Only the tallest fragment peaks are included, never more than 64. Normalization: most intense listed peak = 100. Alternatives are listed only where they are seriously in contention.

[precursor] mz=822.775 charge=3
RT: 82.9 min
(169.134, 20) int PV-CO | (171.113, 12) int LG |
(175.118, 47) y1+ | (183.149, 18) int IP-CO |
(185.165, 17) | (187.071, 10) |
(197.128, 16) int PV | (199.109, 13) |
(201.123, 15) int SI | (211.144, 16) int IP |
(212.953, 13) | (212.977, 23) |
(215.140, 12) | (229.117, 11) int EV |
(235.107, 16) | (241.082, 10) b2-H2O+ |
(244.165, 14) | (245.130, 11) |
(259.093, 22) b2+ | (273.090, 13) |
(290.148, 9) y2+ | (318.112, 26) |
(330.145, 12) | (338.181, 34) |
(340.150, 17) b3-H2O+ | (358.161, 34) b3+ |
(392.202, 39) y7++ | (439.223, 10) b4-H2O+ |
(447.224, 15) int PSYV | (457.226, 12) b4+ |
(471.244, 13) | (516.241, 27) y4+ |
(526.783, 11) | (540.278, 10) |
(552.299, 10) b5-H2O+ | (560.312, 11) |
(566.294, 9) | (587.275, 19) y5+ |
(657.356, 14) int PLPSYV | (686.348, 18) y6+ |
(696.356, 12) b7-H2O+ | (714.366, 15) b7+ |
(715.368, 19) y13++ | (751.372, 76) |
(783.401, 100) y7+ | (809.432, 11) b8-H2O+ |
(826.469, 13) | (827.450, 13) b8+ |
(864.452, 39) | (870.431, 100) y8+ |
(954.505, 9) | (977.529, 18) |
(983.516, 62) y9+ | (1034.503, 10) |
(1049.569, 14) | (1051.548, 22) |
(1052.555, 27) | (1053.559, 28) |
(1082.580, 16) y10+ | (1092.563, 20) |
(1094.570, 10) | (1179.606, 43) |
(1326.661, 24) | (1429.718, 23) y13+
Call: EEVVLGSIPLPSYVISPVAPEDR (0.99)
Calculated mass: 2465.3054 Da; Intensity explained: 56%; Bond coverage: 15 of 22; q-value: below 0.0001; Measured neutral mass: 2465.303 Da; Order not shown by the fragments: L5-S7, P9-L10, P11-Y13, P20-E21

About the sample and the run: The sample is from Bos taurus. Experimental condition: strain: German Holstein; material: kidney cortex and medulla; medium: total mixed ration, 15% crude protein. For digestion, trypsin was used. Instrument used: Q Exactive HF.